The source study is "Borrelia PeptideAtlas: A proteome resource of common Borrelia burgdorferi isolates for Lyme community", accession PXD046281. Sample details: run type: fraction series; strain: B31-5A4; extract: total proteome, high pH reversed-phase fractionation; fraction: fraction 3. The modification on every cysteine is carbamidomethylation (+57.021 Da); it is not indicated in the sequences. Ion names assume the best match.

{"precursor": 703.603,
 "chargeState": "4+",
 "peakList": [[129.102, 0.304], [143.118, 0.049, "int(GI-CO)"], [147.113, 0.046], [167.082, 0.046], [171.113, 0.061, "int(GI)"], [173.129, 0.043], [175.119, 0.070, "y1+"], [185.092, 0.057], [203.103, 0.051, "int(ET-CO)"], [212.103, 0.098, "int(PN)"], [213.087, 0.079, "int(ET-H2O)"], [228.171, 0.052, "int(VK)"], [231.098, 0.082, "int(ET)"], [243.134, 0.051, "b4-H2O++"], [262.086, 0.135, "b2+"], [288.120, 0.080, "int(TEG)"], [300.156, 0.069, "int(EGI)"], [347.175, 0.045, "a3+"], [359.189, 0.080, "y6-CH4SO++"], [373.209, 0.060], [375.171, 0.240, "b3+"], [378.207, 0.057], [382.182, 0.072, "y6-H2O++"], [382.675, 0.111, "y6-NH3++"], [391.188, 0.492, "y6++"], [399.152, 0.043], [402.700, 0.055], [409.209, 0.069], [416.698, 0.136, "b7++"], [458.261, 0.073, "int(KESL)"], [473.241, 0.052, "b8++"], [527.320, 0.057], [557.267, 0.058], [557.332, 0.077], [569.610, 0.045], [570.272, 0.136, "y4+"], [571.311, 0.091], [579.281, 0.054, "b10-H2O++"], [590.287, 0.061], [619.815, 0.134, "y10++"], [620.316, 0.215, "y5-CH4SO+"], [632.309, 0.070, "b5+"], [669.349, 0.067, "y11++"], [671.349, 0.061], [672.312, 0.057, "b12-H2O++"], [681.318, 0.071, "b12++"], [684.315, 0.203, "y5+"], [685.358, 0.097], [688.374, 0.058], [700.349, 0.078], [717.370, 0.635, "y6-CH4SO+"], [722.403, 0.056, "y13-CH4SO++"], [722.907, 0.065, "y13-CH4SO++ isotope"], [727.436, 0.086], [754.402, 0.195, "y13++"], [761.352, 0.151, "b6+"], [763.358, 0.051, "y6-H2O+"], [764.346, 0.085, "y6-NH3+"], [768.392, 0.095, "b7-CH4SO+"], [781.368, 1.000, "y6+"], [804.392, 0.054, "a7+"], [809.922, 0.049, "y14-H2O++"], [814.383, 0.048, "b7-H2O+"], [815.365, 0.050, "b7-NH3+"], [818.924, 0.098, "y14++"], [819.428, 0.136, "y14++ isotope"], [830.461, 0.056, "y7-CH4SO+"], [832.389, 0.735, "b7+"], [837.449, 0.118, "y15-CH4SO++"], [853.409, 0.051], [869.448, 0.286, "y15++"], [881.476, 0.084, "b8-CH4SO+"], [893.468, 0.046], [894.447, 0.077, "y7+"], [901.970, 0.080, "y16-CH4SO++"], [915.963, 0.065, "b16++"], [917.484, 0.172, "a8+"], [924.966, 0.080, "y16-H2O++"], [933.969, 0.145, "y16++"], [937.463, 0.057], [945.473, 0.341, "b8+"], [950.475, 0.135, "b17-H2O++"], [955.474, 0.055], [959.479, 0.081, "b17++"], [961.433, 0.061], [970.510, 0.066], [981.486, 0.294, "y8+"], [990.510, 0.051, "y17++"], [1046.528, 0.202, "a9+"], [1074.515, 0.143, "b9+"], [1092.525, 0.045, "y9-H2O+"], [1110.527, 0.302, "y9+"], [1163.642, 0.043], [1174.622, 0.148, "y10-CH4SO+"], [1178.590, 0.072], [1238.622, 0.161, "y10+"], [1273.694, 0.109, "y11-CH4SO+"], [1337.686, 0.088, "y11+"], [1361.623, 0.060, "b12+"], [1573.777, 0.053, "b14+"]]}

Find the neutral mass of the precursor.
2810.383 Da, the result of (m/z minus 1.00728) times 4.

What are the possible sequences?
1. M[Oxidation]NIKEEAIETEGIVKESLPNTM[Oxidation]FR	99%

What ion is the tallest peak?
The annotation at m/z 781.368 is y6+, which stands for the last 6 residues (PNTMFR), charge 1+.

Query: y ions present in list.
y1, y4, y5, y6, y7, y8, y9, y10, y11, y13, y14, y15, y16 and y17.